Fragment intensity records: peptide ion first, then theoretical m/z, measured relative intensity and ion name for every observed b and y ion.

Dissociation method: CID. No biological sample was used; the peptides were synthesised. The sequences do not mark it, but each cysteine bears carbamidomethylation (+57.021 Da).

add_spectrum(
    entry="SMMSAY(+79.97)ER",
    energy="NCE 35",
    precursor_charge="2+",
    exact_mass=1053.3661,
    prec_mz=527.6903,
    mzs=[175.12,219.08,304.16,350.12,418.65,437.15,484.17,508.19,547.19,618.23,705.26,751.22,836.30,880.26],
    intensities=[2,36,5,18,100,12,11,12,38,29,100,3,82,2],
    assignment=["y1","b2","y2","b3","y6^2+","b4","y7^2+","b5","y3","y4","y5","b6","y6","b7"]
)

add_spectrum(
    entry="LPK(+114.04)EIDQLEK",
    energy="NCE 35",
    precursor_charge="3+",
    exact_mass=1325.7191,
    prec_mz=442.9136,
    mzs=[147.11,211.14,227.14,259.15,276.16,291.67,316.67,348.21,373.21,389.24,405.72,453.28,469.75,517.30,526.29,558.80,582.32,590.81,607.32,632.33,695.41,745.41,810.44,938.49],
    intensities=[4,3,1,3,6,8,9,17,9,19,33,1,7,23,7,17,20,9,100,39,5,7,2,1],
    assignment=["y1","b2","b3^2+","y4^2+","y2","b4^2+","y5^2+","b5^2+","y6^2+","y3","b6^2+","b3","b7^2+","y4","b8^2+","y8^2+","b4","b9^2+","y9^2+","y5","b5","y6","b6","b7"]
)

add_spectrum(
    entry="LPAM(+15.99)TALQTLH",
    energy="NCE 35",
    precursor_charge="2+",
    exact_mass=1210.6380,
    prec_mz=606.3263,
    mzs=[211.14,269.16,282.18,370.21,429.22,465.74,498.27,501.26,530.26,549.78,611.35,682.39,714.39,783.44,842.44,930.47,943.49,1001.51,1056.58,1098.56],
    intensities=[6,6,4,13,9,3,9,8,5,100,7,15,9,32,11,12,16,23,34,3],
    assignment=["b2","y2","b3","y3","b4","y8^2+","y4","y9^2+","b5","y10^2+","y5","y6","b7","y7","b8","y8","b9","y9","b10","y10"]
)

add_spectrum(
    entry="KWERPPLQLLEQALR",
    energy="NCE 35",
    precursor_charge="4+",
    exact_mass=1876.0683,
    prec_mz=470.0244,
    mzs=[175.12,244.15,288.20,308.67,345.86,359.24,365.22,383.56,421.76,454.26,487.30,506.95,518.29,530.63,542.33,568.33,574.83,583.67,600.33,616.34,631.37,695.90,697.38,759.92,795.44],
    intensities=[7,9,20,8,2,37,3,12,55,2,48,9,17,31,6,2,99,3,3,36,100,53,15,16,2],
    assignment=["y1","y4^2+","y2","y5^2+","b8^3+","y3","y6^2+","b9^3+","y7^2+","b7^2+","y4","b12^3+","b8^2+","b13^3+","y9^2+","b14^3+","b9^2+","y14^3+","b4","y5","b10^2+","b11^2+","b5","b12^2+","b13^2+"]
)